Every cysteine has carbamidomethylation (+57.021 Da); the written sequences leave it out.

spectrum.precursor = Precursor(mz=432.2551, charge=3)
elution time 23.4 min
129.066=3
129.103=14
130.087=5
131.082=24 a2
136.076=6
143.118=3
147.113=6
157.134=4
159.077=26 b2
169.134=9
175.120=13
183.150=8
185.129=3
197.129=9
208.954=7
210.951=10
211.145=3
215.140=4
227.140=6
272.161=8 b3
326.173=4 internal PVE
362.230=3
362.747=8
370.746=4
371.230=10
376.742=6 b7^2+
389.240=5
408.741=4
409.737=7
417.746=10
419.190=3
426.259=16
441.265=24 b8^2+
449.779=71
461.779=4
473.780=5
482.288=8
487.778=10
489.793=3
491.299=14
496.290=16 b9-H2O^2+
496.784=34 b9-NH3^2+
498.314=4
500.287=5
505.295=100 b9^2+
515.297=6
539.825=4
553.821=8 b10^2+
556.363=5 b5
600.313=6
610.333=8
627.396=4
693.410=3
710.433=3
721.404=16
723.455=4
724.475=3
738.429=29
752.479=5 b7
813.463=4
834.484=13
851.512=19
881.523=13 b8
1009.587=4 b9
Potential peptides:
* SALKRPVEQPLG - 0.99
Modifications: none
Elemental formula: C57H99N17O17
Error: +2.3 ppm
Explained intensity: 39%
Bonds covered: 7 of 11
From protein: Gap junction alpha-8 protein (GJA8, P48165)

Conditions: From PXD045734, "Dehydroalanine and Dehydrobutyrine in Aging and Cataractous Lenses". The sample originates from Homo sapiens. Experimental condition: material: lens fiber cells; extract: urea-insoluble fraction. Proteins were digested with trypsin. The fragmentation method was HCD, and the measurements were made on Q Exactive.